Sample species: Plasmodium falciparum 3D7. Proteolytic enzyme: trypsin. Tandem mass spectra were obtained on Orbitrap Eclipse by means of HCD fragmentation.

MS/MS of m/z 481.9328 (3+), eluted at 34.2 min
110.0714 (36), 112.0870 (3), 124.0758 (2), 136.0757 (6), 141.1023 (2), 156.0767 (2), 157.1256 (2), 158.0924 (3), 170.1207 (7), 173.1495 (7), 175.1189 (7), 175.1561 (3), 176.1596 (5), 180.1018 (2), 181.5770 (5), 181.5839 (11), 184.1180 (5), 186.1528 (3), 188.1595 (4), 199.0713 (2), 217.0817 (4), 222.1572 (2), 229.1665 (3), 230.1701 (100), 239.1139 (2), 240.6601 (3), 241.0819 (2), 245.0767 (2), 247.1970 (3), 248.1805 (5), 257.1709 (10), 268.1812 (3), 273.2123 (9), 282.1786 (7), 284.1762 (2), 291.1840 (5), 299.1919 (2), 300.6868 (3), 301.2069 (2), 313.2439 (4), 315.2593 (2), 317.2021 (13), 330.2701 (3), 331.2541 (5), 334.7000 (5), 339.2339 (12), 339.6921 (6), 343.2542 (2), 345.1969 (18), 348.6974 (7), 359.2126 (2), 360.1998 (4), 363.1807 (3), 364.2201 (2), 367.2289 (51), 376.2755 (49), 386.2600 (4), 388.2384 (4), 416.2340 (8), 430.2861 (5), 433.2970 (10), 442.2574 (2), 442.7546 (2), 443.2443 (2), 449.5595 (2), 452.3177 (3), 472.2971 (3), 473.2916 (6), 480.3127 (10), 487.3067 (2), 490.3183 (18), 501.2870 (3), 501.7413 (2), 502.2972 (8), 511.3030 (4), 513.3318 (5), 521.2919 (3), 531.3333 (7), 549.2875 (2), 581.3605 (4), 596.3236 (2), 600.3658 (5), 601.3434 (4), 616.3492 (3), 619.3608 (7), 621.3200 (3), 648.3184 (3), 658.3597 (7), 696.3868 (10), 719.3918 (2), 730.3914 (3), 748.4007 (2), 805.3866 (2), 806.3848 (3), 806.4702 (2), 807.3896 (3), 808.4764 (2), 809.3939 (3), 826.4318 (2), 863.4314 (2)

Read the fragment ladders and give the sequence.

The precursor ion (m/z 481.9328, charge 3+) has a neutral mass of 1442.777 Da.

Series: y; read from: C-terminus; start: water plus a proton (19.018):
y1 376.2755: +357.2577 = K(+229.16)
y2 490.3183: +114.0428 = N
y3 619.3608: +129.0425 = E
y4 748.4007: +129.0399 = E
y5 863.4314: +115.0307 = D
Gap between the last y ion and the whole peptide (MH+): 580.35 = an unread stretch

Starting from a proton (1.007), the b series reads from the N-terminus:
b1 367.2289: +366.2216 = H with the terminal +229.16
b2 480.3127: +113.0838 = L/I
b3 581.3605: +101.0478 = T
b4 696.3868: +115.0263 = D

The match is [+229.1629]-HLTDEENK[+229.1629] (calculated mass 1442.777 Da). Caveat: nothing in these steps tells L from I.

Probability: 99%
Annotated peaks: 376.2755 = y1 +K[+229.1629] | 490.3183 = y2 +N | 619.3608 = y3 +E | 748.4007 = y4 +E | 863.4314 = y5 +D | 367.2289 = b1 +[+229.1629]-H | 184.1180 = b1^2+ | 480.3127 = b2 +L | 240.6601 = b2^2+ | 581.3605 = b3 +T | 291.1840 = b3^2+ | 696.3868 = b4 +D | 348.6974 = b4^2+ | 473.2916 = y2-NH3 | 730.3914 = y4-H2O | 282.1786 = b3-H2O^2+ | 339.6921 = b4-H2O^2+ | 339.2339 = a1 | 452.3177 = a2 | 110.0714 = immonium H | 230.1701 = whole tag